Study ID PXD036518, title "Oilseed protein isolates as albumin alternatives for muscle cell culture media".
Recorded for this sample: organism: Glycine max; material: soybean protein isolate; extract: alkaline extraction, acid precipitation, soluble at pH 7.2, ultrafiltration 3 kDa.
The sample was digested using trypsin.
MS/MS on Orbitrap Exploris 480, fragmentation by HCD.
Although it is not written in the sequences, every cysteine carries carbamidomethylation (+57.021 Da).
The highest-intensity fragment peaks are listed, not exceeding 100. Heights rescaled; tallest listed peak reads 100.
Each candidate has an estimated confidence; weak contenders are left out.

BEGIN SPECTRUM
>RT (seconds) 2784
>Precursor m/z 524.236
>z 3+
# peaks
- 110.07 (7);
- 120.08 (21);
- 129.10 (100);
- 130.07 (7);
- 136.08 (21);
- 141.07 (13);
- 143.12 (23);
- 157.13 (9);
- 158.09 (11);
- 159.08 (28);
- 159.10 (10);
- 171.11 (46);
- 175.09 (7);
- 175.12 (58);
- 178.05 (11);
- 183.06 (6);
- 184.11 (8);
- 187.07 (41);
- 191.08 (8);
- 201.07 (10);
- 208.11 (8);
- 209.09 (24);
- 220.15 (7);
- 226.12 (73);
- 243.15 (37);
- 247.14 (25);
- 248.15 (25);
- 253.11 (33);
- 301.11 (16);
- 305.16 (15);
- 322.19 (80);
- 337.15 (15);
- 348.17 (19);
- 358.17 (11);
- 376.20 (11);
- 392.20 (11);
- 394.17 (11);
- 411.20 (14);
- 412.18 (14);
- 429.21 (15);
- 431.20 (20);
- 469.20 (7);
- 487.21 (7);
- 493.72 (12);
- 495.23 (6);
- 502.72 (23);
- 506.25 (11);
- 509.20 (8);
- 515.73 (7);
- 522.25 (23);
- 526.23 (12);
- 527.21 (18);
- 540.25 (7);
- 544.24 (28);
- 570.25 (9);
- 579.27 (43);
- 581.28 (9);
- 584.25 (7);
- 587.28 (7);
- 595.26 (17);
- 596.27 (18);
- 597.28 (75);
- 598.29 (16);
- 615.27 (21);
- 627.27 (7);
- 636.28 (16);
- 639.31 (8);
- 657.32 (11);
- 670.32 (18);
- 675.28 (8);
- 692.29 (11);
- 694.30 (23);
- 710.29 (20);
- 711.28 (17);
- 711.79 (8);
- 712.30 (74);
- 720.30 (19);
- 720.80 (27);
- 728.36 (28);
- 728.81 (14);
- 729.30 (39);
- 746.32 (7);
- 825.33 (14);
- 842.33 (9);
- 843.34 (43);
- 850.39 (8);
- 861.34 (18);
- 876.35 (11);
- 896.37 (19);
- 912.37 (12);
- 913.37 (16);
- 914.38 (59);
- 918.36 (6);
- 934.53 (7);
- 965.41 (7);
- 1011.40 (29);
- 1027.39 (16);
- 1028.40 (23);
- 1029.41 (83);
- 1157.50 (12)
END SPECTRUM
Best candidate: IGENKDAMDGW[Dioxidation]FR
Chance of being right: 90%
Next best: none in contention
PTMs: dioxidation on W11
Monoisotopic mass: 1569.6882 Da
Explained intensity: 53%
Cleavages seen: 12 of 12
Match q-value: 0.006
Observed mass: 1569.686 Da
Residues the ladder does not order: none
Peaks accounted for: y1 (175.12), y2 (322.19), y3 (540.25), y4 (597.28), y5 (712.30), y6 (843.34), y7 (914.38), y8 (1029.41), y9 (1157.50), y10++ (636.28), y12++ (729.30), b2 (171.11), b6 (657.32), b7 (728.36), y1-NH3 (158.09), y2-NH3 (305.16), y3-H2O (522.25), y4-H2O (579.27), y5-H2O (694.30), y6-H2O (825.33), y7-H2O (896.37), y8-H2O (1011.40), y9-H2O++ (570.25), y10-H2O++ (627.27), y11-NH3++ (692.29), y12-H2O++ (720.30), y12-NH3++ (720.80), b6-H2O (639.31), a2 (143.12), internal GE-CO (159.08), internal GE (187.07), internal NK (243.15), internal GEN (301.11), internal NKD (358.17), internal GENK (429.21), internal ENKD (487.21), immonium F (120.08)